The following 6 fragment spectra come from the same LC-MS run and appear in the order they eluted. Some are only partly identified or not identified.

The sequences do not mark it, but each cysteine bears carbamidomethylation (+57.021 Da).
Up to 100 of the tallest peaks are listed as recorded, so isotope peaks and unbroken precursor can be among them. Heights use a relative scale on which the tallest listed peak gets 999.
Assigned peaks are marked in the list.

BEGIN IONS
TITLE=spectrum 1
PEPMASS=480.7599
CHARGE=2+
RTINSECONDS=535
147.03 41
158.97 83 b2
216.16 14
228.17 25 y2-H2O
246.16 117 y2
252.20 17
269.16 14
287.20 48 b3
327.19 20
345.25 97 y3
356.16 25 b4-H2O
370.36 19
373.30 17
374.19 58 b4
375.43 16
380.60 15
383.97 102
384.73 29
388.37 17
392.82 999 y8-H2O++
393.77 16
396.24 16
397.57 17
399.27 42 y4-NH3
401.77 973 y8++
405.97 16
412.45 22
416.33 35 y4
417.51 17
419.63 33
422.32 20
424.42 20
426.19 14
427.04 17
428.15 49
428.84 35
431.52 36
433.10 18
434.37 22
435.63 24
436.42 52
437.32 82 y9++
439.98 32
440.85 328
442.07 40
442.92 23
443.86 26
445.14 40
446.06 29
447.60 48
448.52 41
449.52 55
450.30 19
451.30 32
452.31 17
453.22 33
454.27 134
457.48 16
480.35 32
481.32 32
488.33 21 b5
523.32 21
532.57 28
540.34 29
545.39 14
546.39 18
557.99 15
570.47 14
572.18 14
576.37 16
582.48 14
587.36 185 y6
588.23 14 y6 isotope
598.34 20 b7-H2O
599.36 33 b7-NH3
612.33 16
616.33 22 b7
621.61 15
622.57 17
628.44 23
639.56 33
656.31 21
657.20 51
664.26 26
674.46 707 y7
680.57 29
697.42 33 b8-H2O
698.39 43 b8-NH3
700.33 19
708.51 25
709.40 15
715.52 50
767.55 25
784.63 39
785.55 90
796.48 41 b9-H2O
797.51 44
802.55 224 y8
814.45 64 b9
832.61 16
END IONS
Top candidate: SAQSNGAVVK
Match confidence: 99%
Chemical formula: C39H69N13O15 | Calculated mass: 959.5036 Da | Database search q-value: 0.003

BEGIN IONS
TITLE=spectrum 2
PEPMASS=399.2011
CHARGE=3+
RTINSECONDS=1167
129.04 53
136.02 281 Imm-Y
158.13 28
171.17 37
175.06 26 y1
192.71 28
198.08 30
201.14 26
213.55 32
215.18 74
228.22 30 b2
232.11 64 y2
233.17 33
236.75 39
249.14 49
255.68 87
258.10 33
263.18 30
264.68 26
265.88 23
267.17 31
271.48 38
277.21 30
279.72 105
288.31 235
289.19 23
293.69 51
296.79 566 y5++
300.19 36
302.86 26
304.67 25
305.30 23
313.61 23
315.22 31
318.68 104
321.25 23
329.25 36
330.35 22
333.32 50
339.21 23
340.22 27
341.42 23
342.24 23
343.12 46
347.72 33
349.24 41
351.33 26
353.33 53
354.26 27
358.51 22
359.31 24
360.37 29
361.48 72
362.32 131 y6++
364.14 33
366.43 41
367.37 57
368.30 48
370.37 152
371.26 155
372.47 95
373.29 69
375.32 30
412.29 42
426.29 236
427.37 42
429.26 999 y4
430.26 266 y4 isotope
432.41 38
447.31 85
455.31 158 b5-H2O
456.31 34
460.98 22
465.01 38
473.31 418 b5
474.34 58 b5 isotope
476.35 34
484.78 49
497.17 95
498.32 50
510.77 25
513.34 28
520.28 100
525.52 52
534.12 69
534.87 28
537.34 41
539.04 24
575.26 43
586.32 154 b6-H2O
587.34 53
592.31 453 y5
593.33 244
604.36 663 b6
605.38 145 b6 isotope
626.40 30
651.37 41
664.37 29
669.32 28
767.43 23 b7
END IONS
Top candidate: KVSGTMYNT(-18.01)GR
Match confidence: 70%
Could also be: none of these [30%]

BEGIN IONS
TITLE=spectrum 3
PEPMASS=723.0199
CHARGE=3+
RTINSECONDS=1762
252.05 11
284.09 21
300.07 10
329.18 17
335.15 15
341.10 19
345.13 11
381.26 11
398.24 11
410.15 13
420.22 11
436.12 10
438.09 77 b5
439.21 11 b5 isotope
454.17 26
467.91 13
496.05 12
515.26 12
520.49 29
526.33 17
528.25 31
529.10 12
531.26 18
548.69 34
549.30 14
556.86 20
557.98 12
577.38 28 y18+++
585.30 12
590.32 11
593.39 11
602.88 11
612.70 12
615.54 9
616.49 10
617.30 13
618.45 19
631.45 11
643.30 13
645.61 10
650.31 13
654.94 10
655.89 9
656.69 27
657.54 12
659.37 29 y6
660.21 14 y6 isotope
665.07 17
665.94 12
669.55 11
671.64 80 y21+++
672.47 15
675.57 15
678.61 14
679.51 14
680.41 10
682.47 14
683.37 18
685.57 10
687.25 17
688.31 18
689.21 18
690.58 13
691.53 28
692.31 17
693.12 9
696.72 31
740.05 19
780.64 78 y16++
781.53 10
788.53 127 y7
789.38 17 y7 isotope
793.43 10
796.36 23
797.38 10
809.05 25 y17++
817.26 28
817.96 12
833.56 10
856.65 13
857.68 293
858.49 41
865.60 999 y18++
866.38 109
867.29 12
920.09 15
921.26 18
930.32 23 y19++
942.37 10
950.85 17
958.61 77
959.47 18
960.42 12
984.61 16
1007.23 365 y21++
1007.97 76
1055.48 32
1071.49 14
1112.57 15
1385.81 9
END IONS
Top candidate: GPPGEP(+15.99)GPPGPVGPP(+15.99)GEKGEP(+15.99)GR
Match confidence: 35%
Could also be: GPPGEPGPP(+15.99)GPVGP(+15.99)P(+15.99)GEKGEPGR [10%]; GPPGEP(+15.99)GPP(+15.99)GPVGPP(+15.99)GEKGEPGR [5%]; none of these [50%]

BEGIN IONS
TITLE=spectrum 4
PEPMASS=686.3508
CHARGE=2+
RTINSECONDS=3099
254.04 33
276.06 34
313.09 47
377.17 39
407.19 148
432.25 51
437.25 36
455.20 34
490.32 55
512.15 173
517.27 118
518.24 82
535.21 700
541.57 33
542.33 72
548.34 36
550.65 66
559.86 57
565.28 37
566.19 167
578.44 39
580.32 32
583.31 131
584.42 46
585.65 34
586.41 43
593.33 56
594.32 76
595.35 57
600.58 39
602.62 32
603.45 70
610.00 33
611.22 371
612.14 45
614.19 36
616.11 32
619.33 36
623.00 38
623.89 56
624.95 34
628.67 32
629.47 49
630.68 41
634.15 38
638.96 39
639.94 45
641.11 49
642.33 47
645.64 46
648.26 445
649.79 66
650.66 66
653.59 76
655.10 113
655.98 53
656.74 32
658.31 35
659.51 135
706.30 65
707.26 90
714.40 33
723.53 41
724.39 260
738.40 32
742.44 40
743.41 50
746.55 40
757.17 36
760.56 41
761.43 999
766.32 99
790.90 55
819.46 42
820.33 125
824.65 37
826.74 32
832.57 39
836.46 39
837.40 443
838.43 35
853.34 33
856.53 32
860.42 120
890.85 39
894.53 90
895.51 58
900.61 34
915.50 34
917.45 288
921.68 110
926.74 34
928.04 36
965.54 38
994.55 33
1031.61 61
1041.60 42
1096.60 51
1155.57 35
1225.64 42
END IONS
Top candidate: none found

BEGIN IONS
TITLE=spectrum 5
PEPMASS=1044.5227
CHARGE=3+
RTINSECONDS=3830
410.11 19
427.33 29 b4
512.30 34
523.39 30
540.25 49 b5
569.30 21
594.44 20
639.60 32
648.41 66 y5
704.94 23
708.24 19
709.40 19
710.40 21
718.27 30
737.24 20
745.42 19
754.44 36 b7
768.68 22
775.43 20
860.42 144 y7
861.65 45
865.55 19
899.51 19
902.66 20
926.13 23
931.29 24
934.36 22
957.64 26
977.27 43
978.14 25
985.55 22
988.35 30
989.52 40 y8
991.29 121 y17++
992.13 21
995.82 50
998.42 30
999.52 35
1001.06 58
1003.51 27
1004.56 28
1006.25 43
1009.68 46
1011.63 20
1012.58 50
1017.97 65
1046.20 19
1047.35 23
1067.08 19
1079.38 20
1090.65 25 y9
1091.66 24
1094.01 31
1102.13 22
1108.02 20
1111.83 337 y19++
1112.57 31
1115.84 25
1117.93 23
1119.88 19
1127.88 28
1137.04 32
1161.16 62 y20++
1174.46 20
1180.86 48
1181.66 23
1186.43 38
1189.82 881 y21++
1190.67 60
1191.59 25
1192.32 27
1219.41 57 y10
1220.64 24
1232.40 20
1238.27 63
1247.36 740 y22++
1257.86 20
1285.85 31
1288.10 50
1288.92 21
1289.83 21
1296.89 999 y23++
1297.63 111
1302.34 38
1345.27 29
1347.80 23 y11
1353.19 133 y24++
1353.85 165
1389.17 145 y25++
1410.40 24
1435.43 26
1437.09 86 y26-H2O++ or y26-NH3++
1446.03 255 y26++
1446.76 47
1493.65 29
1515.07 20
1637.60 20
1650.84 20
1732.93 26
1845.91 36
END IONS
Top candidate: LQNAIVN(+0.98)GVLQNTETTSKETEPDCLEVK
Match confidence: 75%
Could also be: none of these [25%]

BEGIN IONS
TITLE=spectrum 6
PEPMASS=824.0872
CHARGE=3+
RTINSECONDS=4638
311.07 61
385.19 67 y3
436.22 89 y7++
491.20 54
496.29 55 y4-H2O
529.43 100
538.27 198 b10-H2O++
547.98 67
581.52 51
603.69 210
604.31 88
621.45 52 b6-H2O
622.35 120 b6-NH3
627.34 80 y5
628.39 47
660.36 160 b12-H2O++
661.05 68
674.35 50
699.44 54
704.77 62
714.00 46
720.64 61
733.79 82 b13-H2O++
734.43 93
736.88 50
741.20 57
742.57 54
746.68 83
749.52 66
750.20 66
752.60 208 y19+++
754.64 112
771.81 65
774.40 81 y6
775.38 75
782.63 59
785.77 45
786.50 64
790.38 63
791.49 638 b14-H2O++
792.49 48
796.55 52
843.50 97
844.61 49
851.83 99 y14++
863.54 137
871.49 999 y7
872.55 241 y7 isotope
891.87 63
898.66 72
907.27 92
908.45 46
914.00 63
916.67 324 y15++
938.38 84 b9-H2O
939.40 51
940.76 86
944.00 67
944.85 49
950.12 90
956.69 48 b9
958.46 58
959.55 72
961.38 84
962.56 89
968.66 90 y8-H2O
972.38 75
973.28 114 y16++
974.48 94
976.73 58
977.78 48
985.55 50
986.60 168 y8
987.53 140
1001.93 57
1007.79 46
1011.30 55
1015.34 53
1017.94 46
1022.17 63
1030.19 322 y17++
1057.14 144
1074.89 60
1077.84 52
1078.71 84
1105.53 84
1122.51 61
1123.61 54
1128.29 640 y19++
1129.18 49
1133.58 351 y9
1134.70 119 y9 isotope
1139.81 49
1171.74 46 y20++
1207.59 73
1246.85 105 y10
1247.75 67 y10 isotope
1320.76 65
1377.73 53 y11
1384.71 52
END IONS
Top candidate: QSPVNIETSHMIFDPFLT(+27.99)PLR
Match confidence: 85%
Could also be: none of these [15%]
Chemical formula: C112H172N28O33S | Calculated mass: 2469.2362 Da | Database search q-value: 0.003

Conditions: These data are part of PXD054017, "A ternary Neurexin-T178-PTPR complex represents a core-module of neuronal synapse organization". The study's record names Mus musculus and Rattus norvegicus. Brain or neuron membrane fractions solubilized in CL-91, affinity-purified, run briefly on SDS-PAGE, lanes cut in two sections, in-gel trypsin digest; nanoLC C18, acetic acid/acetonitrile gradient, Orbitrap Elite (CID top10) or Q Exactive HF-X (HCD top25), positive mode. Proteins were digested with trypsin. MS2 fragmentation method: CID. Fragment tolerance: 0.5 m/z.